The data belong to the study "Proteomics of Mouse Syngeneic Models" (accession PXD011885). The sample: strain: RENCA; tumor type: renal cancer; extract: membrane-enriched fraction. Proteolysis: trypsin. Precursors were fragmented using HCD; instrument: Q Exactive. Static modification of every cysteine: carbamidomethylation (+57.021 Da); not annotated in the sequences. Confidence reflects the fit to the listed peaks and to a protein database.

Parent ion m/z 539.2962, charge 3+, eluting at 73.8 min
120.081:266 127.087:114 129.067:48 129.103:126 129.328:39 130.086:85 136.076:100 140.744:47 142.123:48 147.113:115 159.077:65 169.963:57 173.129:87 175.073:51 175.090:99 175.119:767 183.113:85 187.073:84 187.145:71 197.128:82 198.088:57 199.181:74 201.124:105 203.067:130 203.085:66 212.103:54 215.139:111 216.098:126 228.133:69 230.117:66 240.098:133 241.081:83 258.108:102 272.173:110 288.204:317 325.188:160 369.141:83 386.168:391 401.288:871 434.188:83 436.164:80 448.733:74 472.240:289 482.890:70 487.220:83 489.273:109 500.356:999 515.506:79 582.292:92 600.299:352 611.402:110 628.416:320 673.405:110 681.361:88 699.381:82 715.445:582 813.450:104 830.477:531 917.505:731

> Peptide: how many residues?
It has 14 residues.

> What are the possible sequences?
1. LTQEQVSDSQVLIR, probability 99%

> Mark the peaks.
internal-SD-28 (175.073), y1 (175.119), a2 (187.145), b2-18 (197.128), internal-SQ-18 (198.088), internal-SD (203.067), b2 (215.139), internal-SQ (216.098), internal-QV (228.133), internal-QE-18 (240.098), internal-QE (258.108), y2 (288.204), b3-18 (325.188), internal-QEQ (386.168), y3 (401.288), b4 (472.240), y4 (500.356), b5-18 (582.292), b5 (600.299), y5 (628.416), b6-18 (681.361), y6 (715.445), y7-17 (813.450), y7 (830.477), y8 (917.505)